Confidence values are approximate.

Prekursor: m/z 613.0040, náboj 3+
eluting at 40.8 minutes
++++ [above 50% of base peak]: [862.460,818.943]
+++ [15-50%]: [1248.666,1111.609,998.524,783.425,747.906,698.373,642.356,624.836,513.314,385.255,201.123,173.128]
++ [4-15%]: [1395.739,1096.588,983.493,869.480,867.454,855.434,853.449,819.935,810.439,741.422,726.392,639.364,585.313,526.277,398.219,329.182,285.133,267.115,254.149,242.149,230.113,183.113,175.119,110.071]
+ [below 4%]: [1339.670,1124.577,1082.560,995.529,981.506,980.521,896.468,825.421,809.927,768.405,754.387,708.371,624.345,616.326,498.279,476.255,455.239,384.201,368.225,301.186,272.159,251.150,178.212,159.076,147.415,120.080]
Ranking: {"ISAAVFHLEQVEQPLR": "99%"}
Calculated monoisotopic mass: 1835.9894 Da
Precursor mass error: +0.4 ppm
Intensity explained: 87%
Bonds covered: 14 of 15
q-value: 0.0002
Observed mass: 1835.990 Da
Peak annotations: imm H 110.071, imm F 120.080, internal-SA 159.076, a2 173.128, y1 175.119, b2-H2O 183.113, b2 201.123, internal-SAA 230.113, internal-AAV 242.149, internal-HL 251.150, b3-H2O 254.149, b3 272.159, internal-FH 285.133, internal-SAAV 329.182, y3-NH3 368.225, internal-VFH 384.201, y3 385.255, internal-FHL 398.219, internal-AVFH 455.239, y4 513.314, y10-NH3^2 616.326, y5-H2O 624.345, y10^2 624.836, y5 642.356, y11^2 698.373, b7 726.392, y6 741.422, y12^2 747.906, y13^2 783.425, y14^2 818.943, y15-H2O^2 853.449, y15^2 862.460, y7 869.480, y8-H2O 980.521, y8-NH3 981.506, y8 998.524, y9 1111.609, y10 1248.666, y11 1395.739

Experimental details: Instrument used: Orbitrap Fusion ETD. Fragmentation used: HCD. Source: synthetic peptides.